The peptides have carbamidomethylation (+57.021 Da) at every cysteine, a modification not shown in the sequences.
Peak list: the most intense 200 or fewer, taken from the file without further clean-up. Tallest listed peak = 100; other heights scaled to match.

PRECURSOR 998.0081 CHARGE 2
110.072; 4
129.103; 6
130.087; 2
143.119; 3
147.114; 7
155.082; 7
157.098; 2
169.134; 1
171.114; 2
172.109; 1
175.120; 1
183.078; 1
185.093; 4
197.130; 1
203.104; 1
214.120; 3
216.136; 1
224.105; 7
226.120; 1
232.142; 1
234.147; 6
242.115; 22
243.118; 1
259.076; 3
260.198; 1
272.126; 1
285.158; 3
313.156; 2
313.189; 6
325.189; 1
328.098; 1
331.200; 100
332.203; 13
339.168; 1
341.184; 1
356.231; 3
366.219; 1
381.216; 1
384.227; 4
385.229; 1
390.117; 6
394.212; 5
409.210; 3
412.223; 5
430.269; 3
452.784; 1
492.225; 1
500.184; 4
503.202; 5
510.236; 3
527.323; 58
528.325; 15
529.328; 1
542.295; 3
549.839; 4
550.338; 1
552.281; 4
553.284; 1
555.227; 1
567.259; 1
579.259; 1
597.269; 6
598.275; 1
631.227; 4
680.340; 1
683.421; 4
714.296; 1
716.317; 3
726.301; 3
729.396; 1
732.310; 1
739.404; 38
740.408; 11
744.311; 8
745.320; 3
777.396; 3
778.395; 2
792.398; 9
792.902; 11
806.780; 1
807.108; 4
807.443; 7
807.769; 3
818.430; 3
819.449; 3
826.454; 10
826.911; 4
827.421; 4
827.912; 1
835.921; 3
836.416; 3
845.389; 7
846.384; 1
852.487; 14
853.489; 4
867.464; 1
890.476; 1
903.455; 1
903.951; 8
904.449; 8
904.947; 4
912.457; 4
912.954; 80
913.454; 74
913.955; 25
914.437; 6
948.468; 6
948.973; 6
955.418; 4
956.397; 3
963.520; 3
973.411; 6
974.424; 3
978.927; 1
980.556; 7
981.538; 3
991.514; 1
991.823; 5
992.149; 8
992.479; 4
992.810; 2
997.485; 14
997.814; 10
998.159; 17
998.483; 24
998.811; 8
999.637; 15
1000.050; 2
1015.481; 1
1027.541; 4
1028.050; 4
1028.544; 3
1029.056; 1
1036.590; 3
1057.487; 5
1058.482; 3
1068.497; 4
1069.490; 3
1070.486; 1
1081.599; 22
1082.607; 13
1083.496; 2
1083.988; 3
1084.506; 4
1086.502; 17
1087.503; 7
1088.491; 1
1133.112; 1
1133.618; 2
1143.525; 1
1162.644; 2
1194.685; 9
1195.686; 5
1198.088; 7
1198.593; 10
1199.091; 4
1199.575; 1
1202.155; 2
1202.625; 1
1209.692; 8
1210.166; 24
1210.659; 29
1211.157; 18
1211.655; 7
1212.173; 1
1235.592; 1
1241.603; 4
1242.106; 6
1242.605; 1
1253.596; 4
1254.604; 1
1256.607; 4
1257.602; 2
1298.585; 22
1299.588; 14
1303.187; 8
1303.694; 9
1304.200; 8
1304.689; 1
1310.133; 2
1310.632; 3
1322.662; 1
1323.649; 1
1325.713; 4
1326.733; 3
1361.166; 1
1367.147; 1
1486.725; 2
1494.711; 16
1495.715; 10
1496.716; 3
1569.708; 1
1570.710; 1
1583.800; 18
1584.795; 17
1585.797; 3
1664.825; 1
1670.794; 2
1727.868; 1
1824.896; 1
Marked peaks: 147.114 y1, 234.147 y2, 331.200 y3, 430.269 y4, 527.323 y5, 739.404 y7, 852.487 y8, 981.538 y9, 1486.725 y13, 1583.800 y14, 792.398 y14^2, 835.921 y15^2, 1824.896 y17, 912.954 y17^2, 948.468 y18^2, 171.114 b2, 325.189 b4, 412.223 b5, 1143.525 b11, 1256.607 b12, 1664.825 b16, 129.103 y1-H2O, 130.087 y1-NH3, 216.136 y2-H2O, 313.189 y3-H2O, 963.520 y9-H2O, 826.911 y15-H2O^2, 903.951 y17-H2O^2, 394.212 b5-H2O, 143.119 a2, 384.227 a5, 155.082 internal PG, 157.098 internal SP-CO, 169.134 internal PV-CO, 185.093 internal SP, 197.130 internal PV, 224.105 internal PGS-H2O, 226.120 internal APG, 242.115 internal PGS, 339.168 internal PGSP, 381.216 internal PVPS, 409.210 internal PDPV, 732.310 internal PCMLTQ[+0.9840], 243.118 internal PGS+i, 332.203 y3+i, 385.229 a5+i, 528.325 y5+i, 529.328 y5+2i, 740.408 y7+i, 792.902 y14^2+i, 836.416 y15^2+i, 853.489 y8+i, 904.449 y17-H2O^2+i, 904.947 y17-H2O^2+2i, 913.454 y17^2+i, 913.955 y17^2+2i, 948.973 y18^2+i, 1257.602 b12+i, 1584.795 y14+i, 1585.797 y14+2i
Shortlist:
- VAPGSPCMLTQ[+0.9840]LPDPVPSK: 99%
Modified residues: deamidation on Q11
Elemental formula: C87H143N21O28S2
Monoisotopic mass: 1993.9853 Da
Precursor mass error: +8.2 ppm
Matched intensity: 50%
Bond coverage: 13 of 18
Observed mass: 1994.002 Da
Order not fixed by the main ion series: P3-G4, C7-T10, P13-D14

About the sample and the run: Species: Homo sapiens. Proteins were digested with trypsin. Fragmentation was carried out by HCD.